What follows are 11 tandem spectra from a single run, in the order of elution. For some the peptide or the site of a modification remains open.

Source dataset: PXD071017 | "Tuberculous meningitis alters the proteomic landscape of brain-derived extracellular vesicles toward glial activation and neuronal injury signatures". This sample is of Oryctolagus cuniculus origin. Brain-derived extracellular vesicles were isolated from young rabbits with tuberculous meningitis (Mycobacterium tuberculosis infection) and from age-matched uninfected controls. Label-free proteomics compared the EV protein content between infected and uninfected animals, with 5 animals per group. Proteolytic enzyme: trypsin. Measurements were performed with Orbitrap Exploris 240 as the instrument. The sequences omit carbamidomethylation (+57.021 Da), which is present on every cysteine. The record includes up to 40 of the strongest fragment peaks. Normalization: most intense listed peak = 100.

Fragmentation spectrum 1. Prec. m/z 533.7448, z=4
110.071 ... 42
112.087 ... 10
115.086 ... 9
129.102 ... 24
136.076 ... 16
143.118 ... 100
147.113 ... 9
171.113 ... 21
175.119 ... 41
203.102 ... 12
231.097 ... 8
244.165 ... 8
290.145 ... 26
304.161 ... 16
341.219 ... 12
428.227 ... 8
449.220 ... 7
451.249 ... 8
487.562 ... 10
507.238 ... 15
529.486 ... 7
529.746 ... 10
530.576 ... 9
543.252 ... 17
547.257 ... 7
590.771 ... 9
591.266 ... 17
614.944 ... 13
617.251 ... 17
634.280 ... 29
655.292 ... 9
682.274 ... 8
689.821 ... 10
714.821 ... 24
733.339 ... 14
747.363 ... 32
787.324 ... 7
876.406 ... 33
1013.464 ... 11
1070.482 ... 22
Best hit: RVGDDEDRESSLRPDDDR
Reliability: 0.90
Modifications: none
Mass error: -1.2 ppm
Share of listed intensity explained: 24%
Bond coverage: 7 of 17
Ion assignments:
175.119,y1
290.145,y2
617.251,y5
449.220,y11+++
487.562,y12+++
530.576,y13+++
428.227,b4
543.252,b5
787.324,b7
614.944,b16+++
529.486,precursor-NH3++++
112.087,imm(R-NH3)
Probably co-isolated: AVTEQGHELSNEER (3+), giving b2 171.113, y2 304.161, y5 634.280, y6 747.363, y7 876.406, y8 1013.464, y9 1070.482

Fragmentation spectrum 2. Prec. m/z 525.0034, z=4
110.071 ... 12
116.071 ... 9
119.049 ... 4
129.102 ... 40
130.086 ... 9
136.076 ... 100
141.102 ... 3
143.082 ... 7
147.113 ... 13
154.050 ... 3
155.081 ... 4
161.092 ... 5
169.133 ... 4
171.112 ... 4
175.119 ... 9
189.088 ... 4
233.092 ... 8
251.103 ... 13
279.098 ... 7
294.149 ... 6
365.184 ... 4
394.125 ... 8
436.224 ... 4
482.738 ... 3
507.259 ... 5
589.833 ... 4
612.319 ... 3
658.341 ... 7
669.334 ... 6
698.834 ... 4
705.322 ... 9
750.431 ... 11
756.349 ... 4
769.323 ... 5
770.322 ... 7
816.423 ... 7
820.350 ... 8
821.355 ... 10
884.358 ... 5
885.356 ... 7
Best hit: STPSQVTPAEEKDGHSPMAK
Reliability: 0.60
Other possibilities: anything else, 0.40
Ion assignments:
147.113,y1
698.834,y13++
189.088,b2
129.102,y1-H2O
130.086,y1-NH3
705.322,b14-H2O++
161.092,a2
110.071,imm(H)
Probably co-isolated: YDDM[Oxidation]AAAM[Oxidation]K (2+), giving b2 279.098, y2 294.149, y3 365.184, b3 394.125, y4 436.224, y5 507.259, y7 769.323

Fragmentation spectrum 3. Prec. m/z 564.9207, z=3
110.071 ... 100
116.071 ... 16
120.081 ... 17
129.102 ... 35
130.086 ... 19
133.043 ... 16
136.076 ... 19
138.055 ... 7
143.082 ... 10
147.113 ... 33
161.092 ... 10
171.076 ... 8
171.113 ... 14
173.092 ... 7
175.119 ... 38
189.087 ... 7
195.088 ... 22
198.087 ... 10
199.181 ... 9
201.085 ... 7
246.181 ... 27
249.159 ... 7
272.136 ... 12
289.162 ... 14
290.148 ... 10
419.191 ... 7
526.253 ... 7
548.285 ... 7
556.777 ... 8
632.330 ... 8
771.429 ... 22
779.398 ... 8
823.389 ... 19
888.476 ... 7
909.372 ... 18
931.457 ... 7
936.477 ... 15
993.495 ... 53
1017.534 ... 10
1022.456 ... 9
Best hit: GSAM[Oxidation]VEEGHFAAEDVK
Reliability: 0.90
Modifications: oxidation on M4
Mass error: -3.4 ppm
Share of listed intensity explained: 40%
Bond coverage: 4 of 15
Ion assignments:
147.113,y1
246.181,y2
632.330,y6
779.398,y7
129.102,y1-H2O
130.086,y1-NH3
198.087,b3-H2O
290.148,int. FAA
419.191,int. FAAE
110.071,imm(H)
120.081,imm(F)

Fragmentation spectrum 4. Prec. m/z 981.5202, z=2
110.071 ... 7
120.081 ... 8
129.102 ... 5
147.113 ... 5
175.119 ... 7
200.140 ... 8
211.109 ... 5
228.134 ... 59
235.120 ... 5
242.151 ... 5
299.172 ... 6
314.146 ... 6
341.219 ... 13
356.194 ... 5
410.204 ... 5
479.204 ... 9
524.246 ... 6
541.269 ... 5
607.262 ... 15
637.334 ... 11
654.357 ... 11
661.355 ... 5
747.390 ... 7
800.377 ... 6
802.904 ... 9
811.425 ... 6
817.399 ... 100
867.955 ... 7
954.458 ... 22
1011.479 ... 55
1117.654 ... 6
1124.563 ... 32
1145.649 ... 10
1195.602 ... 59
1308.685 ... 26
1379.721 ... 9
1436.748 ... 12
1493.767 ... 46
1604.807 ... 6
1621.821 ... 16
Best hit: INIQGGAIALGHPLGASGCR
Reliability: 0.99
Modifications: only the fixed ones
Mass error: -0.3 ppm
Share of listed intensity explained: 93%
Bond coverage: 14 of 19
Ion assignments:
175.119,y1
479.204,y4
607.262,y6
817.399,y8
954.458,y9
1011.479,y10
1124.563,y11
1195.602,y12
1308.685,y13
1379.721,y14
1436.748,y15
1493.767,y16
747.390,y16++
1621.821,y17
867.955,y18++
228.134,b2
341.219,b3
654.357,b7
1145.649,b12
800.377,y8-NH3
1604.807,y17-NH3
802.904,y17-NH3++
211.109,b2-NH3
637.334,b7-NH3
200.140,a2
1117.654,a12
235.120,int. HP
242.151,int. IQ
299.172,int. IQG
314.146,int. QGGA
356.194,int. NIQ
110.071,imm(H)

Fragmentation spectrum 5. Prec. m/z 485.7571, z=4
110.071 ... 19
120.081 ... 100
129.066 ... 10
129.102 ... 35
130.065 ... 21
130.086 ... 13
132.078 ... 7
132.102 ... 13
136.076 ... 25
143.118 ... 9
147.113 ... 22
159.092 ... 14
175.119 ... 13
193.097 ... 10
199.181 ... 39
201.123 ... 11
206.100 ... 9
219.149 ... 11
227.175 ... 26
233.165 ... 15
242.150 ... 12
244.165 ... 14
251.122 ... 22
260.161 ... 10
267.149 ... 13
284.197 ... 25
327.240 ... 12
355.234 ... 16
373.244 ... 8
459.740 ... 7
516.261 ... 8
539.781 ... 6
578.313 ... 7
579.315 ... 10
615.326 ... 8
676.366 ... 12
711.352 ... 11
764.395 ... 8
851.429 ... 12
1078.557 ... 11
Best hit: KCIGGVIFFHETLYQK
Reliability: 0.90
Modifications: only the fixed ones
Mass error: -1.7 ppm
Share of listed intensity explained: 39%
Bond coverage: 4 of 15
Ion assignments:
147.113,y1
459.740,y7++
516.261,b5
615.326,b6
129.102,y1-H2O
130.086,y1-NH3
764.395,y6-NH3
193.097,b3-NH3++
110.071,imm(H)
120.081,imm(F)
136.076,imm(Y)

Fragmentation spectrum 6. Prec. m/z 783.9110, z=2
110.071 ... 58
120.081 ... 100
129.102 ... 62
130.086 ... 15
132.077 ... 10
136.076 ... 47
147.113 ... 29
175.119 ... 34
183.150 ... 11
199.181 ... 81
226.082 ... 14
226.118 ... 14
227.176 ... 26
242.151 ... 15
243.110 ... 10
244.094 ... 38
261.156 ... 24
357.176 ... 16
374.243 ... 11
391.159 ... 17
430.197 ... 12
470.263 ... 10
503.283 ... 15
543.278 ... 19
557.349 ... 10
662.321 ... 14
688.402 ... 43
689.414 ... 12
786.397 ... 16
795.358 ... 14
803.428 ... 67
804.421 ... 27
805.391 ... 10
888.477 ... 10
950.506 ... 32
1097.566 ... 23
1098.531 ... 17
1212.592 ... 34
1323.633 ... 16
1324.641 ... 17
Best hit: LLQDFFNGKELDK
Reliability: 0.99
Modifications: none
Mass error: -1.0 ppm
Share of listed intensity explained: 57%
Bond coverage: 5 of 12
Ion assignments:
147.113,y1
803.428,y7
1097.566,y9
1212.592,y10
227.176,b2
470.263,b4
129.102,y1-H2O
130.086,y1-NH3
786.397,y7-NH3
1323.633,y11-NH3
662.321,y11-NH3++
199.181,a2
242.151,int. LQ
244.094,int. QD
357.176,int. LQD
391.159,int. QDF
120.081,imm(F)
1324.641,y11-NH3 iso1

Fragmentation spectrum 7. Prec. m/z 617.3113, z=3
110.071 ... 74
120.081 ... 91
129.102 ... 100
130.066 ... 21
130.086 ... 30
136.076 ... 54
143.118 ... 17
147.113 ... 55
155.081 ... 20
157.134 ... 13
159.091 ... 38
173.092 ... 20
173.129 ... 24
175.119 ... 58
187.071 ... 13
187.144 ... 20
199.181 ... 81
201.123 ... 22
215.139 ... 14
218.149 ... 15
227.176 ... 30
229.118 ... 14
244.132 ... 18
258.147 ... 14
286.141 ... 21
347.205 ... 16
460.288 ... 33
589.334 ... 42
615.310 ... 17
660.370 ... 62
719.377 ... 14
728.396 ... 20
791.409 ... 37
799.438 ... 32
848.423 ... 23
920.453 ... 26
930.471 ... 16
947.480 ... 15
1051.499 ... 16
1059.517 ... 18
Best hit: KTQEQLAMEMAELTAR
Reliability: 0.99
Modifications: none
Mass error: +2.5 ppm
Share of listed intensity explained: 33%
Bond coverage: 11 of 15
Ion assignments:
175.119,y1
347.205,y3
460.288,y4
589.334,y5
660.370,y6
791.409,y7
920.453,y8
1051.499,y9
244.132,b4++
615.310,b5
728.396,b6
799.438,b7
930.471,b8
1059.517,b9
Probably co-isolated: ADVVESWIGEK (2+), giving y1 147.113, b2 187.071, b3 286.141, y6 719.377, y7 848.423, y8 947.480

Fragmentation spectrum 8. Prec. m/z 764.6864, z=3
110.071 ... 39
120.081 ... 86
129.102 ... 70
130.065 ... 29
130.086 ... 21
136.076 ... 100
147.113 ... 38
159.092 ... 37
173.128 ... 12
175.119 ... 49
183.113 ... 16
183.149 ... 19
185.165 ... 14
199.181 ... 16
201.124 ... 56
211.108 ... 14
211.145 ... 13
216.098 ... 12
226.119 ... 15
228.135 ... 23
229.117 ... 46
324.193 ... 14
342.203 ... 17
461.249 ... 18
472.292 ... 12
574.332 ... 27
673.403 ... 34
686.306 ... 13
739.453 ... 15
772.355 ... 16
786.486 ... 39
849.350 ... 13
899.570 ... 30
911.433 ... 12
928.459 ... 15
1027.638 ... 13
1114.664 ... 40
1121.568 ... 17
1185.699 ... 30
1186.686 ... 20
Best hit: WGDAGAQYVVESTGVFTTM[Oxidation]EK
Reliability: 0.60
Other possibilities: anything else, 0.40
Ion assignments:
147.113,y1
772.355,y6
928.459,y8
849.350,b8
129.102,y1-H2O
130.086,y1-NH3
911.433,y8-NH3
120.081,imm(F)
136.076,imm(Y)
159.092,imm(W)

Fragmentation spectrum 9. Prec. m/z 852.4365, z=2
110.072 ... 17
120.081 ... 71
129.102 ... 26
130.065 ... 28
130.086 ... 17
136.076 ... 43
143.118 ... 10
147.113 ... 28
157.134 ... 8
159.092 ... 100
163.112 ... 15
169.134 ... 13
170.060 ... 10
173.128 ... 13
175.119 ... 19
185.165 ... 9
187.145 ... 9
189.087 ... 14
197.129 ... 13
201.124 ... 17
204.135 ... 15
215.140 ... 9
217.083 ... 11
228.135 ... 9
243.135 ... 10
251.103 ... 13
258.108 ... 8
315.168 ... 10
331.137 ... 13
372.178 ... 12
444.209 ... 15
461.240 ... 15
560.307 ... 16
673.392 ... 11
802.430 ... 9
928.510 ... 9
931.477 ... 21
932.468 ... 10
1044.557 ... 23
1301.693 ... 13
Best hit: SEWGSLLEELVQEGK
Reliability: 0.90
Modifications: none
Mass error: +10.0 ppm
Share of listed intensity explained: 58%
Bond coverage: 10 of 14
Ion assignments:
147.113,y1
204.135,y2
461.240,y4
560.307,y5
673.392,y6
802.430,y7
931.477,y8
1044.557,y9
1301.693,y12
217.083,b2
129.102,y1-H2O
130.086,y1-NH3
315.168,y3-H2O
444.209,y4-NH3
189.087,a2
173.128,int. SL-CO
201.124,int. SL
215.140,int. LE-CO
228.135,int. VQ
243.135,int. LE
258.108,int. QE
372.178,int. LEE
159.092,imm(W)

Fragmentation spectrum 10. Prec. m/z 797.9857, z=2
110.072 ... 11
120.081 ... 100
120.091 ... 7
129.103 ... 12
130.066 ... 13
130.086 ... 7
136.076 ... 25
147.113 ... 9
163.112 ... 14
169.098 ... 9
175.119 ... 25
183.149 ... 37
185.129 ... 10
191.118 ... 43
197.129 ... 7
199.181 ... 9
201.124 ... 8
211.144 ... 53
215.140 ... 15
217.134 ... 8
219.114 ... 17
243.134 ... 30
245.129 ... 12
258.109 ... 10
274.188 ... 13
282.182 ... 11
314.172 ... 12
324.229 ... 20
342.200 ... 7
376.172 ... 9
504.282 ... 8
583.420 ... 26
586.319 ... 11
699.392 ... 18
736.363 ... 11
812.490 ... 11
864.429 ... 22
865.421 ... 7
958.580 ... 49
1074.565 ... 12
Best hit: LEAPLIPFMPLLIK
Reliability: 0.90
Modifications: none
Mass error: +0.0 ppm
Share of listed intensity explained: 43%
Bond coverage: 5 of 13
Ion assignments:
147.113,y1
583.420,y5
958.580,y8
243.134,b2
314.172,b3
129.103,y1-H2O
130.086,y1-NH3
215.140,a2
282.182,int. APL
324.229,int. PLI
376.172,int. PFM
699.392,int. PLIPFM
120.081,imm(F)

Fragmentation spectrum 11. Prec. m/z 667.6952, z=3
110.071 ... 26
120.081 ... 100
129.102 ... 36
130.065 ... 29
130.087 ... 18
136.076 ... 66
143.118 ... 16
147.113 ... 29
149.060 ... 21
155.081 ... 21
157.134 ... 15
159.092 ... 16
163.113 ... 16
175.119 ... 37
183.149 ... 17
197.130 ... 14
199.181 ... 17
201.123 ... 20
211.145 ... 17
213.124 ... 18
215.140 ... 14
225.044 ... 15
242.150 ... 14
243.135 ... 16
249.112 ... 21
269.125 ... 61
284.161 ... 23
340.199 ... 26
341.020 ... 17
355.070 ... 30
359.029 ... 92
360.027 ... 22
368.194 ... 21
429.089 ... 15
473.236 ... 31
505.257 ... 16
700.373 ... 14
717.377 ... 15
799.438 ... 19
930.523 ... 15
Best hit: LEQFVSILMASVPLPGNVS
Reliability: 0.60
Other possibilities: anything else, 0.40
Ion assignments:
473.236,y5
243.135,b2
930.523,b8
799.438,b7-H2O
215.140,a2
120.081,imm(F)